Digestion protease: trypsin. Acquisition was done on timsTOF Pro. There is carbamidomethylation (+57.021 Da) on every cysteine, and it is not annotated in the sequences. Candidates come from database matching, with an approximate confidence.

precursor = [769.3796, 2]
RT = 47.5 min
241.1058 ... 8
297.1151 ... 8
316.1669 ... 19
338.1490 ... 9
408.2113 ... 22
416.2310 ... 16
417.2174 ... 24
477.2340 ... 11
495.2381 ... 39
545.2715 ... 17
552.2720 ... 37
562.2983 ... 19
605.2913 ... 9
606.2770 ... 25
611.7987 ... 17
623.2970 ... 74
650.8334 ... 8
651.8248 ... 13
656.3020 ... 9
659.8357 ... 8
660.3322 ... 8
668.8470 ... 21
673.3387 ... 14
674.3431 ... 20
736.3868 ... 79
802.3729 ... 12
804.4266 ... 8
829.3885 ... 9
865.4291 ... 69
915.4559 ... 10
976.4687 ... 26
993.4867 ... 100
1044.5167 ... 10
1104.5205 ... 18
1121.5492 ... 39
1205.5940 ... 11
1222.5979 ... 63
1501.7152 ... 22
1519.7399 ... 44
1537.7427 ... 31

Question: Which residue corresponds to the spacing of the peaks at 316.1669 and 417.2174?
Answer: With a residue mass of 101.0477, threonine (T) matches the gap of 101.0505.

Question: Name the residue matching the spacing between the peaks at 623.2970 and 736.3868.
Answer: The step is 113.0898; leucine or isoleucine (L/I) has residue mass 113.0841 and matches it.

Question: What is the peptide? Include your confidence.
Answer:
1) MALTQQELQSSSSK (prob. 99%)

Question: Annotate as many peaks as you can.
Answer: 408.2113 = y4, 495.2381 = y5 +S, 623.2970 = y6 +Q, 736.3868 = y7 +L, 865.4291 = y8 +E, 993.4867 = y9 +Q, 1121.5492 = y10 +Q, 1222.5979 = y11 +T, 611.7987 = y11^2, 316.1669 = b3 +MAL, 417.2174 = b4 +T, 545.2715 = b5 +Q, 673.3387 = b6 +Q, 802.3729 = b7 +E, 915.4559 = b8 +L, 477.2340 = y5-H2O, 605.2913 = y6-H2O, 606.2770 = y6-NH3, 976.4687 = y9-NH3, 1104.5205 = y10-NH3, 552.2720 = y10-H2O^2, 659.8357 = y12-NH3^2, 656.3020 = b6-NH3, 660.3322 = y12-NH3^2 M+1

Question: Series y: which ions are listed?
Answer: y4, y5, y6, y7, y8, y9, y10 and y11.

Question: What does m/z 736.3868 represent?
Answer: Peak m/z 736.3868 -> y7: the last 7 residues (LQSSSSK), charge 1+.